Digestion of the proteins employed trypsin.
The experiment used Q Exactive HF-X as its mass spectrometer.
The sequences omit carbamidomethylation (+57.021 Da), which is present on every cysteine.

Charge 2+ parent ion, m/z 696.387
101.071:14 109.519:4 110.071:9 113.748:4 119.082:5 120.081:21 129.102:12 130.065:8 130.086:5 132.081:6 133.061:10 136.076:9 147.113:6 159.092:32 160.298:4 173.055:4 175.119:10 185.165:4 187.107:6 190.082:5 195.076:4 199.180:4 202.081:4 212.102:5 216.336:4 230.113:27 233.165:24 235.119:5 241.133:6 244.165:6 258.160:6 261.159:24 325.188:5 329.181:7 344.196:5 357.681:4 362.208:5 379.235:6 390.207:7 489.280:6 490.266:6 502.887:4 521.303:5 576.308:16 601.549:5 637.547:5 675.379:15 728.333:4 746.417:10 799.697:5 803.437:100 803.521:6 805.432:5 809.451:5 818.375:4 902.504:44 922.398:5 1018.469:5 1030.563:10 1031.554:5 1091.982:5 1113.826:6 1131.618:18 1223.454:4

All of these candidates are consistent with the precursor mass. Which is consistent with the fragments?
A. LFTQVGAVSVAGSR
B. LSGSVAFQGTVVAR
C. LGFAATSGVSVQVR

A, that is, LFTQVGAVSVAGSR. Per candidate, the matched b and y ions number 13 for A, 1 for B and 1 for C.

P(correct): 99%
Fragment ions: y9 = 803.437, y10 = 902.504, internal TQ = 230.113, a2 = 233.165, b2 = 261.159, imm F = 120.081, y12 = 1131.618, y6 = 576.308, y7 = 675.379, imm Q = 101.071, y1 = 175.119, y11 = 1030.563, y8 = 746.417, y4 = 390.207, internal TQV = 329.181, y5 = 489.280, internal VS = 187.107, b4 = 490.266, b3 = 362.208, internal TQ-H2O = 212.102, b3-H2O = 344.196